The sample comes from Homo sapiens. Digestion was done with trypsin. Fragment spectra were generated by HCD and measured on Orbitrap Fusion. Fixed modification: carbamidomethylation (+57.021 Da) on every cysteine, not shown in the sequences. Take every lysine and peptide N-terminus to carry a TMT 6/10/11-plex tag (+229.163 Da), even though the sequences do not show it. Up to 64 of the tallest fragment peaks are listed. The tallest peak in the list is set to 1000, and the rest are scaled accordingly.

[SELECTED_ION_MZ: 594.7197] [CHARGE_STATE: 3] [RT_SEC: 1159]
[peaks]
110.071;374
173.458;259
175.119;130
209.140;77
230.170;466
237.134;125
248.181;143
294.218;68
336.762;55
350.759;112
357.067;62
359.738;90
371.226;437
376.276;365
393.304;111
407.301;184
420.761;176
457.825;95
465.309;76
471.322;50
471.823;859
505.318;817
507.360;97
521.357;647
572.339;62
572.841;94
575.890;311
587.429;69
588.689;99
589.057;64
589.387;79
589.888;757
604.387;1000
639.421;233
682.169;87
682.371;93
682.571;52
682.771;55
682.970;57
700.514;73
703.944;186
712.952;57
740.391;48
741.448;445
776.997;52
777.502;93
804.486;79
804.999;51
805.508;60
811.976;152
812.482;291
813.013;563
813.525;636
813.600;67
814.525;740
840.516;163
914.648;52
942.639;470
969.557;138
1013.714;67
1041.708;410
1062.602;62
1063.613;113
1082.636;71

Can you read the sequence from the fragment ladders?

From precursor m/z 594.7197 and charge 3+, the neutral mass comes to 1781.137 Da.

We read the y series from the C-terminus, starting from water plus a proton (19.018):
y1 376.276: +357.258 = K(+229.16)
y2 505.318: +129.042 = E
y3 604.387: +99.069 = V
y4 741.448: +137.061 = H
y5 840.516: +99.068 = V
y6 969.557: +129.041 = E
y7 1082.636: +113.079 = L/I
What remains between the final y ion and the whole peptide (MH+)? 699.51 = a mass that would fit K(+229.16) + L/I, after taking off the terminal +229.16

b-ion series, N-terminus onward, starting at 1.007 (a proton):
b1 587.429: +586.422 = K(+229.16) with the terminal +229.16
b2 700.514: +113.085 = L/I
b3 813.600: +113.086 = L/I
b4 942.639: +129.039 = E
b5 1041.708: +99.069 = V

The spectrum matches KIIEVHVEK, whose calculated mass is 1781.138 Da. Telling L from I takes more than these masses.

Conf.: secure, 99%
Peak identities:
m/z 376.276: y(1)
m/z 505.318: y(2)
m/z 604.387: y(3)
m/z 741.448: y(4)
m/z 371.226: y(4)²⁺
m/z 840.516: y(5)
m/z 420.761: y(5)²⁺
m/z 969.557: y(6)
m/z 1082.636: y(7)
m/z 587.429: b(1)
m/z 294.218: b(1)²⁺
m/z 700.514: b(2)
m/z 350.759: b(2)²⁺
m/z 813.600: b(3)
m/z 407.301: b(3)²⁺
m/z 942.639: b(4)
m/z 471.823: b(4)²⁺
m/z 1041.708: b(5)
m/z 521.357: b(5)²⁺
m/z 589.888: b(6)²⁺
m/z 639.421: b(7)²⁺
m/z 703.944: b(8)²⁺
m/z 914.648: a(4)
m/z 1013.714: a(5)
m/z 209.140: internal VH-CO
m/z 237.134: internal VH
m/z 110.071: Imm-H
m/z 230.170: tag ion